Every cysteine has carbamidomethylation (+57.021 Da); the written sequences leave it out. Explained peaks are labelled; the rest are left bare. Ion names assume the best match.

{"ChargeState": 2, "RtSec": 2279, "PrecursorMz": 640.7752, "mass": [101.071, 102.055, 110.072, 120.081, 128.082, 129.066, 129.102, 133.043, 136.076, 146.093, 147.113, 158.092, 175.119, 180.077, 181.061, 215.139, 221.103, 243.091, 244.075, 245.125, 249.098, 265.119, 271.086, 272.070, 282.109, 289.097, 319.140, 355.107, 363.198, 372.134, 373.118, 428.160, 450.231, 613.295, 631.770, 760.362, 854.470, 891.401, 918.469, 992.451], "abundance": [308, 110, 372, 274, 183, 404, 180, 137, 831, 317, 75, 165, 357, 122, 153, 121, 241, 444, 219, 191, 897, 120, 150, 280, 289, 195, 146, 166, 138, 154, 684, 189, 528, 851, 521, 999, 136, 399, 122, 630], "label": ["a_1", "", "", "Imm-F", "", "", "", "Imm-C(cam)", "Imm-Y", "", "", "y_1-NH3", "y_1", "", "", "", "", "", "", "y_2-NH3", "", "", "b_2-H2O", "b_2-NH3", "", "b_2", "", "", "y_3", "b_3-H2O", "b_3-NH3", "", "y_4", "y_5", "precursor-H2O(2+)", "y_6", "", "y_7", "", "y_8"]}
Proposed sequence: QCTMFYSTSR (99%)
Modifications: only the fixed ones
Molecular formula: C53H81N15O18S2
Mass error: +2.6 ppm
Explained intensity: 61%
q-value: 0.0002
Protein match: Complement C5 (C5, A0A9L0RMF3)
Position in protein: 1504-1513
Measured neutral mass: 1279.536 Da
Order not fixed by the main ion series: Q1-C2, T8-S9

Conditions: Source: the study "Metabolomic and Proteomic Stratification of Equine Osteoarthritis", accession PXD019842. The sample is from Equus caballus. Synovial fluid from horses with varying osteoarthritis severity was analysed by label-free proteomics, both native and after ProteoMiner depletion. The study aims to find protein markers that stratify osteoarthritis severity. Sample conditions: material: synovial fluid; extract: ProteoMiner depleted. Protein cleavage by trypsin. These spectra were measured on Q Exactive.